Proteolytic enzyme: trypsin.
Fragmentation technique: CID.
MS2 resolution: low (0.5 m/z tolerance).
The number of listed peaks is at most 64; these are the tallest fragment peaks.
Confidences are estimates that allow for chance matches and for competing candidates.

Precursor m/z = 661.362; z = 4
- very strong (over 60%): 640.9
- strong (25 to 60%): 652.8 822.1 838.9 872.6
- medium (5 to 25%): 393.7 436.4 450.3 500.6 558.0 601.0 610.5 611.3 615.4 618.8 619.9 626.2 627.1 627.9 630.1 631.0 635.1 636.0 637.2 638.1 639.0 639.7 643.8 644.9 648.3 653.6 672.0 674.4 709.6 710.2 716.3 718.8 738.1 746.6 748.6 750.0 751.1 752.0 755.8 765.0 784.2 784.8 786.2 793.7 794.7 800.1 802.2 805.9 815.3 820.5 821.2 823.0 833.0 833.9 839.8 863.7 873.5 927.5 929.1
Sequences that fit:
  KVFNHC[Carbamidomethyl]LTGSGVIDWLVSNKLVR	secure, 99%
Theoretical neutral mass: 2641.4163 Da; Matched intensity: 31%; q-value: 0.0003; Measured neutral mass: 2641.419 Da; Order not shown by the fragments: F3-H5, G11-V12, I13-D14, W15-V17, S18-N19, K20-R23
Interpreted peaks: y6+ 716.3; y9++ 558.0; y11++ 672.0; y13++ 750.0; y14++ 793.7; y15++ 822.1; y16++ 872.6; y17++ 929.1; y17+++ 619.9; y21+++ 805.9; y22+++ 838.9; b5+ 626.2; b7++ 450.3; b14++ 765.0; b19+++ 710.2